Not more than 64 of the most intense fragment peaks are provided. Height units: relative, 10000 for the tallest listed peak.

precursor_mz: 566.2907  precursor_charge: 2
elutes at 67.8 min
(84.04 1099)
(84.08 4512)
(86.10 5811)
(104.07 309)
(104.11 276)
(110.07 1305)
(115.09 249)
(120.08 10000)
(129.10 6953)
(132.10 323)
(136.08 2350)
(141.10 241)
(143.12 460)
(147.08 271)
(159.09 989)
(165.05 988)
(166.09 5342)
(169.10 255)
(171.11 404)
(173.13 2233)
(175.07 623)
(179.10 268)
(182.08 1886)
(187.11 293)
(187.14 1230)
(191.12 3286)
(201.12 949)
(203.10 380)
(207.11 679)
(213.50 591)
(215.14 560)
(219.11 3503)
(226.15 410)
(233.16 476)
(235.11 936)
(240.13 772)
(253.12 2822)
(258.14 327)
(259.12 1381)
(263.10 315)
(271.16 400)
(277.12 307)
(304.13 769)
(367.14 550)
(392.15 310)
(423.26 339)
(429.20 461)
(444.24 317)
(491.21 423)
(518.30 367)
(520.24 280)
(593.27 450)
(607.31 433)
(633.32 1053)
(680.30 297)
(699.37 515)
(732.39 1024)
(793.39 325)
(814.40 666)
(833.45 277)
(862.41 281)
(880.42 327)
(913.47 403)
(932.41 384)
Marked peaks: y1 +Y (182.08) | y3 +KI (423.26) | y5 +FE (699.37) | y6 +D (814.40) | y7 +V (913.47) | b2 +FA (219.11) | a2 (191.12) | int. DFE (392.15) | int. VDFE (491.21) | int. FEKI (518.30) | int. DFEK (520.24) | imm. E-H2O (84.04) | imm. K-NH3 (84.08) | imm. L/I (86.10) | imm. F (120.08) | imm. Y (136.08)
Best match: FAVDFEKIY
Estimated probability: 99%
Alternatives: none
Mods: none
Error: +1.8 ppm
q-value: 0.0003
Residues whose order the peaks leave open: F1-A2, F5-E6, K7-I8

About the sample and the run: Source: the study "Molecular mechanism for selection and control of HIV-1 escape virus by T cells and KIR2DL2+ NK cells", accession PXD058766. Species in the dataset: Homo sapiens and Human immunodeficiency virus 1. Sample conditions: strain: CD4.221-C*12:02; material: B lymphoblastoid cells; treatment: HIV-1 NL4-3 PolV472A infection; genotype: virus Pol V472A mutant; time: 3 days post infection; extract: HLA class I peptides (W6/32 immunoprecipitation); fraction: even fraction pool. Protease: none. The mass spectrometer was Q Exactive HF.